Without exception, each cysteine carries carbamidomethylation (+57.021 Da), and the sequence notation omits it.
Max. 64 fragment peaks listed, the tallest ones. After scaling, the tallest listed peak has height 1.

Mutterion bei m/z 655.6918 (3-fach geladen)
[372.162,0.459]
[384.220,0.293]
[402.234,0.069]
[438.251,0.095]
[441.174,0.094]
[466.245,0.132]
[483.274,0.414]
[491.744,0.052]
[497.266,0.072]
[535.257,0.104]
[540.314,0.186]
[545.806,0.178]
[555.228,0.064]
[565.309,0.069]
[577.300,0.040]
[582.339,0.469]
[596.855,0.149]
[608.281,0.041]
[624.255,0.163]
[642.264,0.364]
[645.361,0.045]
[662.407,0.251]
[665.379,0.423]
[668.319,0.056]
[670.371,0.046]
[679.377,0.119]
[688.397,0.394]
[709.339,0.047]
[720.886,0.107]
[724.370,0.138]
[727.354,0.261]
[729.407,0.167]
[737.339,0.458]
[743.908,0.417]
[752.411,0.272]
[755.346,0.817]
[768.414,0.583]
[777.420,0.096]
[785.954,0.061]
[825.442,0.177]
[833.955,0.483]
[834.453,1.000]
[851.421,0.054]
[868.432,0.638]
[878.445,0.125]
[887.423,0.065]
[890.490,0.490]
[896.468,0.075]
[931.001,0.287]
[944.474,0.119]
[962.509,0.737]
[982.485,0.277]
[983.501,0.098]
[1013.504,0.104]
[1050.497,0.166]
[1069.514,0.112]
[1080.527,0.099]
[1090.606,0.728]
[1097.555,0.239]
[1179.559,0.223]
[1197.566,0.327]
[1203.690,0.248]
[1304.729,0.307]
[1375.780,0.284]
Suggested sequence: NALYQATIKQGDFLLNR
Conf.: 99%
Mods: none; Precursor mass error: +2.9 ppm; Protein match: 26S proteasome non-ATPase regulatory subunit 6 homolog (RPN7, Q93Y35); Protein positions: 361-377; Taxon: Arabidopsis thaliana; Order taken from the database: N1-A2, F13-R17
What each peak is:
y9++ 545.81
y5+ 662.41
y12-H2O++ 679.38
y12++ 688.40
y13-NH3++ 743.91
y13++ 752.41
y6+ 777.42
y14-NH3++ 825.44
y14++ 833.96
y7+ 834.45
y15++ 890.49
y8+ 962.51
y9+ 1090.61
y10+ 1203.69
y11+ 1304.73
y12+ 1375.78

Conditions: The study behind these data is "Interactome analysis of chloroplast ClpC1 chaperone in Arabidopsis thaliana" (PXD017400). The specimen is from Arabidopsis thaliana. The sample: material: rosette leaf, StrepTactin affinity eluate. The digesting enzyme was trypsin. The spectra were recorded on Q Exactive.